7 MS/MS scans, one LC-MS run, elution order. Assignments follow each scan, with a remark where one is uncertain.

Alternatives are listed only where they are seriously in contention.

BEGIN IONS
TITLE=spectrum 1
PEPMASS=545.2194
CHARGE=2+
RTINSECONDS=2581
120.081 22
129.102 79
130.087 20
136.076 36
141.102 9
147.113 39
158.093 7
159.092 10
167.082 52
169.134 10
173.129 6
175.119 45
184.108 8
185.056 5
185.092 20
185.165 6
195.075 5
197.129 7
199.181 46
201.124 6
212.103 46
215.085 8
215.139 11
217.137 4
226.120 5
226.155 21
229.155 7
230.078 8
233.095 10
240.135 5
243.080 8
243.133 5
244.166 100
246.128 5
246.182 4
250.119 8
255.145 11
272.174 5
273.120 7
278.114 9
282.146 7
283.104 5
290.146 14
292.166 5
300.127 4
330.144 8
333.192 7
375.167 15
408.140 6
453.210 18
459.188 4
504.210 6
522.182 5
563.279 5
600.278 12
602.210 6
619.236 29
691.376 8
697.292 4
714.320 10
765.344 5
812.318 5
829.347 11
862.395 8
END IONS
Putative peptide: EMDNFYDR, 0.98
PTMs: none
Mass error: +0.9 ppm
Measured neutral mass: 1088.424 Da
Peak labels:
ion	m/z
y(1)	175.119
imm Y	136.076
imm F	120.081
y(3)	453.210
y(2)	290.146
y(4)	600.278
y(6)	829.347
a(2)	233.095
y(5)	714.320
b(2)-H2O	243.080
y(1)-NH3	158.093
y(2)-NH3	273.120
y(6)-NH3	812.318
y(5)-NH3	697.292

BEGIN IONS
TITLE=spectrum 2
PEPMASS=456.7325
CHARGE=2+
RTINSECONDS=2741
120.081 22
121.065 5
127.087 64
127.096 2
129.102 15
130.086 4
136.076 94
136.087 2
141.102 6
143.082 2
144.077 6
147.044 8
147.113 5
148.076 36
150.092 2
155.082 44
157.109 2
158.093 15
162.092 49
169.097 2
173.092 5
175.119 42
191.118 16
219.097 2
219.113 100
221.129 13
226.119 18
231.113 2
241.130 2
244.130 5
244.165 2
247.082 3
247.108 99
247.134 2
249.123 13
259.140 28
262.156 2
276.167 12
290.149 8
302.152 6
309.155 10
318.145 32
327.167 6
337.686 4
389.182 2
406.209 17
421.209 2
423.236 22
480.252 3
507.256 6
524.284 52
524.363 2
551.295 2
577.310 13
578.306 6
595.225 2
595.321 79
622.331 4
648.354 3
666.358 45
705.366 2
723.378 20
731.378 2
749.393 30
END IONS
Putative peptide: unassigned
Measured neutral mass: 911.450 Da

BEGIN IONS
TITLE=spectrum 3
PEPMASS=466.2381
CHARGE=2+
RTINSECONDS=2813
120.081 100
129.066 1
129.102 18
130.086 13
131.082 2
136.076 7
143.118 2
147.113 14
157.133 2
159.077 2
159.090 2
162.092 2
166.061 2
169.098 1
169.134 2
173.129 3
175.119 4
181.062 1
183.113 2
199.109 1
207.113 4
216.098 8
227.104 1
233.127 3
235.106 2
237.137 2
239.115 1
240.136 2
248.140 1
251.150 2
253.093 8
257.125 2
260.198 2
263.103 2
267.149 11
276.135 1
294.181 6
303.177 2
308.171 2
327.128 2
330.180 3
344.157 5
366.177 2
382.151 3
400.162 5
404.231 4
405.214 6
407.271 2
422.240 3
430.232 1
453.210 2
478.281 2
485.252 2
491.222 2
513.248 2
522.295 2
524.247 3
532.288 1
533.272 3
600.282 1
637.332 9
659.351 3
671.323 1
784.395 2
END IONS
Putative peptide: FFSQQFK, 0.85
PTMs: none
Mass error: +1.8 ppm
Measured neutral mass: 930.462 Da
Peak labels:
ion	m/z
imm F	120.081
y(1)-H2O	129.102
y(1)	147.113
y(1)-NH3	130.086
a(2)	267.149
y(5)	637.332
int. SQ	216.098
y(2)	294.181
y(3)-NH3	405.214
int. SQQ	344.157
int. FS-CO	207.113
y(3)-H2O	404.231
y(4)-NH3	533.272
y(3)	422.240
y(6)	784.395
int. FS	235.106
int. FSQQ	491.222
int. QQ	257.125
int. QF-CO	248.140
y(4)-H2O	532.288
int. QF	276.135

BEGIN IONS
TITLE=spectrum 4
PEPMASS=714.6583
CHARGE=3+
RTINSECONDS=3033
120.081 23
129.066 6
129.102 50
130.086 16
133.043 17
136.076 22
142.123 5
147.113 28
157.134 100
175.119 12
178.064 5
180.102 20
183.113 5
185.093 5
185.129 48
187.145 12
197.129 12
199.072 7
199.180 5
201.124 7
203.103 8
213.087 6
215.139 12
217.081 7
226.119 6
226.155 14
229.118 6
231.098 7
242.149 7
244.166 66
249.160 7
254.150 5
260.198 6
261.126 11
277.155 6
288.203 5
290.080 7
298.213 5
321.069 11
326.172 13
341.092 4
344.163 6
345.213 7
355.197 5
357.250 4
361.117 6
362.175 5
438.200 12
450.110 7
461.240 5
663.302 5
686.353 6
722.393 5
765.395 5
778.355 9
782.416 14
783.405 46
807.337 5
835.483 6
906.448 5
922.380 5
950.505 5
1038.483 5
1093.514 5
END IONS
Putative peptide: not identified
Measured neutral mass: 2140.953 Da

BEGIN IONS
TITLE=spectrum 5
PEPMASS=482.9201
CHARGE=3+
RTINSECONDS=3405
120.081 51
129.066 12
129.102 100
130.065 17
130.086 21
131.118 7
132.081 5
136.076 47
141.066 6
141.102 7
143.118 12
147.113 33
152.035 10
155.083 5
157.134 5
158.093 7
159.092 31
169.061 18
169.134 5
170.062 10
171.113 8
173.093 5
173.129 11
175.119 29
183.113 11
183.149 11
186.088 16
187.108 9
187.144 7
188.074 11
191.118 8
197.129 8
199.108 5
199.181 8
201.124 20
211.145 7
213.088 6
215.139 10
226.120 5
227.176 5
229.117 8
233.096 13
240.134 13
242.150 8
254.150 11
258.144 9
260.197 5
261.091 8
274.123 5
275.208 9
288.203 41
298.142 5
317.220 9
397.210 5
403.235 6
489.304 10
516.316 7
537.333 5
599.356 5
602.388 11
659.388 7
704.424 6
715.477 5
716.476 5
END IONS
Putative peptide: KKEPDWM[Oxidation]LDLR, 0.80
Measured neutral mass: 1445.738 Da
Peak labels:
ion	m/z
b(2)^2	129.102
y(2)	288.203
imm W	159.092
y(1)	175.119
b(4)^2	242.150
y(1)-NH3	158.093
y(4)	516.316
y(3)	403.235
y(5)-CH4SO	599.356

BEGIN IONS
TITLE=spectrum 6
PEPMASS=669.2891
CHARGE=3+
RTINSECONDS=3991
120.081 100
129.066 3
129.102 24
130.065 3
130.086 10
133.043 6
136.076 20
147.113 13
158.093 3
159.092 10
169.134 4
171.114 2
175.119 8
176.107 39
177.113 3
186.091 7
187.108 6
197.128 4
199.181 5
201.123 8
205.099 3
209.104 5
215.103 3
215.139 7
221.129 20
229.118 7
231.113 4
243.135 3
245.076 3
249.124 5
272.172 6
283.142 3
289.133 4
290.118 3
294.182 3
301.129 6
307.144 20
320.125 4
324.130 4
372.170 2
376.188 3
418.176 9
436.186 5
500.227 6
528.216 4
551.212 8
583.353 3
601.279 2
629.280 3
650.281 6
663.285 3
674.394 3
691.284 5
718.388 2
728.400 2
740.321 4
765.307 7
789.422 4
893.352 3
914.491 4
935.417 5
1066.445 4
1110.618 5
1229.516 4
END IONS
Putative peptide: no reliable match
Measured neutral mass: 2004.845 Da

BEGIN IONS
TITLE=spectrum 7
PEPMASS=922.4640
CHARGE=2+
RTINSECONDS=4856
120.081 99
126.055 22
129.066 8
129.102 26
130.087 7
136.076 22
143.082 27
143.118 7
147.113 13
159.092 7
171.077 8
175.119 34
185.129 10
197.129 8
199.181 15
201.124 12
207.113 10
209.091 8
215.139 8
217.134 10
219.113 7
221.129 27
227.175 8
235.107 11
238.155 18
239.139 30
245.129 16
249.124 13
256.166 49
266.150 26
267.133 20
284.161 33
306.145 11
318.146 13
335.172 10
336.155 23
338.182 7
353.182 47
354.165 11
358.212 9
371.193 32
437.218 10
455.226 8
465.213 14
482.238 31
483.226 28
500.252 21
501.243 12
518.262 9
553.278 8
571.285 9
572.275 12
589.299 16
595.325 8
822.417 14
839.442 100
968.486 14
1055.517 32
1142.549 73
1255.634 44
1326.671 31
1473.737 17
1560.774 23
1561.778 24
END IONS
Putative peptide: no confident match
Measured neutral mass: 1842.913 Da

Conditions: The sample was obtained from Treponema denticola ATCC 35405. Proteins were subjected to digestion with trypsin. The instrument was Q Exactive, and the fragmentation method was HCD.